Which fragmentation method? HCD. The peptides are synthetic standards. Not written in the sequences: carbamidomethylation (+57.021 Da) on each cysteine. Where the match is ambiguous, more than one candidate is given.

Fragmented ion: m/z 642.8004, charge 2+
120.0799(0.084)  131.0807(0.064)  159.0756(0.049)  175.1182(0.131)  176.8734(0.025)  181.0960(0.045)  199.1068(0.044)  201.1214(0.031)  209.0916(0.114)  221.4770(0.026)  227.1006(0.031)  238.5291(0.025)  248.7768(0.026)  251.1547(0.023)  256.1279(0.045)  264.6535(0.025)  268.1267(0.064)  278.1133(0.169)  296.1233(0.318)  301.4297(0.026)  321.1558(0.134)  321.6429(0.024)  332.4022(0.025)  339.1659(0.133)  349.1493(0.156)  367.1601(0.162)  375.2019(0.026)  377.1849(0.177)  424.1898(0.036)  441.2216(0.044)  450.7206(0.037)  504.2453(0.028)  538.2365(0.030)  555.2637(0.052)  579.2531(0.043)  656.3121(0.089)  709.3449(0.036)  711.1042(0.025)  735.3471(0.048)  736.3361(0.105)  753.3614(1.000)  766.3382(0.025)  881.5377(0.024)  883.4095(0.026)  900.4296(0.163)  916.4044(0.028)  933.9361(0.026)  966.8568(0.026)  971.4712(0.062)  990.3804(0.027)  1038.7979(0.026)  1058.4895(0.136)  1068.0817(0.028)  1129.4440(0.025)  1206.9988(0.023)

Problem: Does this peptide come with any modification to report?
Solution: No modifications to list.

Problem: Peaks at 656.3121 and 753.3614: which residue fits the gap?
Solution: Gap of 97.0493 observed, consistent with residue mass 97.0528 for proline (P).

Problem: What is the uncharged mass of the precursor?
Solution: 1283.586 Da, i.e. (m/z − 1.00728) × 2.

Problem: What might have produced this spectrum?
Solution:
  EPSAFPTNHER | very high

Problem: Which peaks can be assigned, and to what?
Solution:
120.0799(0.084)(immonium F)  131.0807(0.064)(SA-CO internal)  159.0756(0.049)(SA internal)  175.1182(0.131)(y1)  176.8734(0.025)(?)  181.0960(0.045)(?)  199.1068(0.044)(a2)  201.1214(0.031)(?)  209.0916(0.114)(b2-H2O)  221.4770(0.026)(?)  227.1006(0.031)(b2)  238.5291(0.025)(?)  248.7768(0.026)(?)  251.1547(0.023)(?)  256.1279(0.045)(PSA internal)  264.6535(0.025)(?)  268.1267(0.064)(?)  278.1133(0.169)(?)  296.1233(0.318)(b3-H2O)  301.4297(0.026)(?)  321.1558(0.134)(?)  321.6429(0.024)(?)  332.4022(0.025)(?)  339.1659(0.133)(?)  349.1493(0.156)(?)  367.1601(0.162)(b4-H2O)  375.2019(0.026)(?)  377.1849(0.177)(y6++)  424.1898(0.036)(y3-NH3)  441.2216(0.044)(y3)  450.7206(0.037)(y7++)  504.2453(0.028)(?)  538.2365(0.030)(y4-NH3)  555.2637(0.052)(y4)  579.2531(0.043)(PTNHE internal)  656.3121(0.089)(y5)  709.3449(0.036)(?)  711.1042(0.025)(?)  735.3471(0.048)(y6-H2O)  736.3361(0.105)(y6-NH3)  753.3614(1.000)(y6)  766.3382(0.025)(?)  881.5377(0.024)(?)  883.4095(0.026)(y7-NH3)  900.4296(0.163)(y7)  916.4044(0.028)(?)  933.9361(0.026)(?)  966.8568(0.026)(?)  971.4712(0.062)(y8)  990.3804(0.027)(?)  1038.7979(0.026)(?)  1058.4895(0.136)(y9)  1068.0817(0.028)(?)  1129.4440(0.025)(?)  1206.9988(0.023)(?)

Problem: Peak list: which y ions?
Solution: y1, y3, y4, y5, y6, y7, y8 and y9.

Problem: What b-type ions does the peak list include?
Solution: b2.

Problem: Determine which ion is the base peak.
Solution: What appears at m/z 753.3614 is y6, namely the last 6 residues (PTNHER), charge 1+.